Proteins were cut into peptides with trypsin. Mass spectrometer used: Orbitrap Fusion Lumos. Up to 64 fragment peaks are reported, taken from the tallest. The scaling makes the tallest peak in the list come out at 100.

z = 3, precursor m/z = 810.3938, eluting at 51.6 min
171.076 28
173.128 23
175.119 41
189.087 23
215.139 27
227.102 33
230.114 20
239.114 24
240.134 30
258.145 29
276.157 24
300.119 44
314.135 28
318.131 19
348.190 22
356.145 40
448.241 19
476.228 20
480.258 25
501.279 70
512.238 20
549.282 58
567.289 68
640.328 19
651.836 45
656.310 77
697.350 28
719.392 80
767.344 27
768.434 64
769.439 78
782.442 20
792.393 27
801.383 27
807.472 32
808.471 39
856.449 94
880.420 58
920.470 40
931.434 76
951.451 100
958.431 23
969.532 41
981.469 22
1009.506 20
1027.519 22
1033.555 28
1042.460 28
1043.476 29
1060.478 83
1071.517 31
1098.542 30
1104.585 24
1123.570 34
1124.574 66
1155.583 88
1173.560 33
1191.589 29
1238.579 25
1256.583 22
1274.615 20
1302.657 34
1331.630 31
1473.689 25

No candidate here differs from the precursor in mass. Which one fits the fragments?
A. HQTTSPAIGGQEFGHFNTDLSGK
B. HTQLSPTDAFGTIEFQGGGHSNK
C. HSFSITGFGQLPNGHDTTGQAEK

Answer: B

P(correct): 99%
Matched peaks: b9+ at 951.451, y10+ at 1060.478, y7+ at 656.310, y9+ at 931.434, b5+ at 567.289, b5-H2O+ at 549.282, b8+ at 880.420, y11+ at 1173.560, y13+ at 1331.630, y10-H2O+ at 1042.460, internal PTD at 314.135, y8-NH3+ at 767.344, b4+ at 480.258, b12-H2O+ at 1238.579, b2+ at 239.114, b12+ at 1256.583, y3+ at 348.190, b9++ at 476.228, y12+ at 1274.615
Looks chimeric with: VVSAAIATASSASGEPEEPAVPSAAR, charge 3, m/z 809.08; its peaks: y1+ at 175.119, y5+ at 501.279, y8+ at 768.434, y11+ at 1123.570, b15+ at 1302.657